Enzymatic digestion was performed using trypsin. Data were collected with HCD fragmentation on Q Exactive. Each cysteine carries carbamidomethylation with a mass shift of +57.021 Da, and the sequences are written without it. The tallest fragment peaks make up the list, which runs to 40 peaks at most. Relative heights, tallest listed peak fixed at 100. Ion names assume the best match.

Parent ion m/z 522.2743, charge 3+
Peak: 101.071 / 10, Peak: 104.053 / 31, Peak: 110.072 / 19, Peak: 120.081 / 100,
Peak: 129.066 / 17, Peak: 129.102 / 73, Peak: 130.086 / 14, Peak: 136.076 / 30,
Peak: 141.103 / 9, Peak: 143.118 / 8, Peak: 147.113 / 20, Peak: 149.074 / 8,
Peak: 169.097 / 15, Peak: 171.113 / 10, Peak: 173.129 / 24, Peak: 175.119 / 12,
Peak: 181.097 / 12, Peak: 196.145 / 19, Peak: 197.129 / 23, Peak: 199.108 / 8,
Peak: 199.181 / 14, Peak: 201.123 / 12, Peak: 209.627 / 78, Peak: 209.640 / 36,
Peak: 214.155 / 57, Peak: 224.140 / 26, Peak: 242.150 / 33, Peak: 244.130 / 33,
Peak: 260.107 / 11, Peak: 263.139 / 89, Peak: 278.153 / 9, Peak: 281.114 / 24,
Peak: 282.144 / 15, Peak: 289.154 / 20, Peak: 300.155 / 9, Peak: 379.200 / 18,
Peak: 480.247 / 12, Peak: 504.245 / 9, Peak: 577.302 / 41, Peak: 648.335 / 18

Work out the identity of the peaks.
101.071 [immonium Q], 104.053 [immonium M], 129.102 [y1-H2O], 130.086 [y1-NH3], 147.113 [y1], 181.097 [y3-H2O²⁺], 260.107 [b2], 278.153 [y2], 282.144 [internal PTT-H2O], 289.154 [y5²⁺], 300.155 [internal PTT], 379.200 [y3], 480.247 [y4], 577.302 [y5], 648.335 [y6]

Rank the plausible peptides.
MQKEISSLAPTTMK, probability 0.99

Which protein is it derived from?
Actin (A0A1I8IQR7), residues 381 to 394 (not unique: other genes encoding it, 2).

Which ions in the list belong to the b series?
b2.